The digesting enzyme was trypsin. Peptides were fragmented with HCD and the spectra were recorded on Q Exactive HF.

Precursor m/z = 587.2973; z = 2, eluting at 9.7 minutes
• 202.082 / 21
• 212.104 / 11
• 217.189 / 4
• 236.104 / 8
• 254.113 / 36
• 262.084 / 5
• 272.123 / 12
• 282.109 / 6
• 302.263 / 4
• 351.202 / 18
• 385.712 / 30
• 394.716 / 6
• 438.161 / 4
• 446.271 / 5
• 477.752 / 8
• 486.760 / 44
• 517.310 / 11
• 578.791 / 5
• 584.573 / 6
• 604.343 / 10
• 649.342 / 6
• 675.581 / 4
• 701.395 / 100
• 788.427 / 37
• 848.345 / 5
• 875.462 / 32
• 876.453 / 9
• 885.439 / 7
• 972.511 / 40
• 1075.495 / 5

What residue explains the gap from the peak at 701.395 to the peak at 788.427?
Taking the difference yields 87.032, in agreement with serine (S), residue mass 87.032.

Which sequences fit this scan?
- SNPSSPSAAK(lac)R [90%]

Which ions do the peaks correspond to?
b_2 at 202.082, int. NP at 212.104, int. PSS-H2O at 254.113, int. PSS at 272.123, b_3-NH3 at 282.109, y_6++ at 351.202, y_7-H2O++ at 385.712, y_7++ at 394.716, y_3 at 446.271, y_9-H2O++ at 477.752, y_9++ at 486.760, y_4 at 517.310, y_5 at 604.343, y_6 at 701.395, y_7 at 788.427, y_8 at 875.462, y_9 at 972.511

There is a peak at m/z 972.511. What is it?
Ion: y_9. m/z: 972.511. Corresponds to the last 9 residues (PSSPSAAKR), charge 1+.

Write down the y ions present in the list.
y3, y4, y5, y6, y7, y8 and y9.

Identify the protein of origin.
MRG/MORF4L-binding protein (MRGBP, Q9NV56), residues 191 to 201.

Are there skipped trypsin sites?
No.